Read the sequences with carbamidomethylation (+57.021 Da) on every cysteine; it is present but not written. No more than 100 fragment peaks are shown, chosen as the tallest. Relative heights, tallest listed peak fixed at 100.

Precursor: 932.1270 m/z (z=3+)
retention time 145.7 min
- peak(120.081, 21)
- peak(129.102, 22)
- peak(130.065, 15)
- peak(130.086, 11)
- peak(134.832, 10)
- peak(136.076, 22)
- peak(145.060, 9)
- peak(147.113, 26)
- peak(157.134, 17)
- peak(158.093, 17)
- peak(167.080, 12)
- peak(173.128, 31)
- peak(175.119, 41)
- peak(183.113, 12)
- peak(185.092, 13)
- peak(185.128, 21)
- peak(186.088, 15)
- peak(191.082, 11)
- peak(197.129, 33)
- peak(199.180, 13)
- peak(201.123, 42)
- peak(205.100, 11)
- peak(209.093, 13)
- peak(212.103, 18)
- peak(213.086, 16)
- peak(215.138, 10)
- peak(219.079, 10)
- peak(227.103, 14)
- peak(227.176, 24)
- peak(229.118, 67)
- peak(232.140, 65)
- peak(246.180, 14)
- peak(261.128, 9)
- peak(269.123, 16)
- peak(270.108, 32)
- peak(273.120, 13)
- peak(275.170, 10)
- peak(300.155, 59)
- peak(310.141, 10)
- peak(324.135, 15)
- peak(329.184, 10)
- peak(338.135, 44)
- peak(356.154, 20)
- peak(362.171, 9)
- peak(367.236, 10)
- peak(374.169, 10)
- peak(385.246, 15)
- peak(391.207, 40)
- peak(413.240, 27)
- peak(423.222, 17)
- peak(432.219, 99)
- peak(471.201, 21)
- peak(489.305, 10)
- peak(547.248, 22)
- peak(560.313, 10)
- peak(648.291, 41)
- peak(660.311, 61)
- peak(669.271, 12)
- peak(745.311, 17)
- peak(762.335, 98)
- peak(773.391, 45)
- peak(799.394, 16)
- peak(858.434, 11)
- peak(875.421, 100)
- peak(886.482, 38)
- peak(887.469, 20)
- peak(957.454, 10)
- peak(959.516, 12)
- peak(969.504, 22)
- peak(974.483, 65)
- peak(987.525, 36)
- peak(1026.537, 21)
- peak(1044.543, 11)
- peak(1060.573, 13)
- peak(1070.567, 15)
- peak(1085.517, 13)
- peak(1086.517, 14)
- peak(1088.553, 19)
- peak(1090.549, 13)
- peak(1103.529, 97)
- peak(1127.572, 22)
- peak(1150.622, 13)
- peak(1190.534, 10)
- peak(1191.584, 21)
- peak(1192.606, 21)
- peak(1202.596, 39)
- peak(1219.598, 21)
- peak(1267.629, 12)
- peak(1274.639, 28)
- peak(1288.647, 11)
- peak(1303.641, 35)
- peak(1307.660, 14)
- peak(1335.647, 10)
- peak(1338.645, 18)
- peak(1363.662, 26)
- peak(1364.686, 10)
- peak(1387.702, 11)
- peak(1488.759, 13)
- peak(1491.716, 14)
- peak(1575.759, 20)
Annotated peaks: 875.421 y8, 432.219 y4, 762.335 y7, 1103.529 y10, 229.118 DI internal, 232.140 y2, 974.483 y9, 660.311 b6, 773.391 b7, 201.123 TV internal, 648.291 y6, 175.119 y1, 391.207 b3, 1202.596 y11, 886.482 b8, 987.525 b9, 1303.641 y12, 197.129 LT-H2O internal, 270.108 PGD internal, 173.128 TV-CO internal, 1363.662 b13, 227.176 IL internal, 547.248 y5, 136.076 imm. Y, 969.504 b9-H2O, 1219.598 b11, 1575.759 y15, 1088.553 b10, 158.093 y1-NH3, 745.311 y7-NH3, 1070.567 b10-H2O, 186.088 GQ internal, 1491.716 b14, 1086.517 y10-NH3, 1060.573 a10, 273.120 SGQ internal, 1085.517 y10-H2O, 199.180 IL-CO internal, 183.113 TV-H2O internal, 1288.647 b12-H2O, 191.082 MS-CO internal, 957.454 y9-NH3, 215.138 LT internal, 329.184 QTV internal, 219.079 MS internal, 374.169 SGQT internal, 145.060 SG internal
First choice: AYRPGDILTTMSGQTVEVLNTDAEGR, high
Modified residues: none | Mass error: -0.4 ppm | Explained intensity: 63% | Cleavages seen: 19 of 25 | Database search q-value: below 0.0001 | Protein: Probable cytosol aminopeptidase (pepA, B4F2N1) | Location: 330-355 | Protein's organism: Proteus mirabilis | Observed mass: 2793.359 Da

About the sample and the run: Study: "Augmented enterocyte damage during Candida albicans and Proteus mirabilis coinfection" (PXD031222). Species listed for the study: Candida albicans and Proteus mirabilis HI4320. The study asks why coinfection of enterocytes with Candida albicans and Proteus mirabilis causes more host cell damage than either microbe alone. For proteomics, P. mirabilis was grown in plain cell culture medium (KBM) or in Candida-conditioned KBM (CCM) for 5 h. Bacterial pellets (proteome) and supernatants (secretome) were analysed to compare hemolysin HpmA abundance. Sample details: strain: HI4320; medium: KBM cell culture medium; treatment: none (unconditioned medium); time: 5 h. Digestion enzyme: trypsin. Run on Q Exactive HF.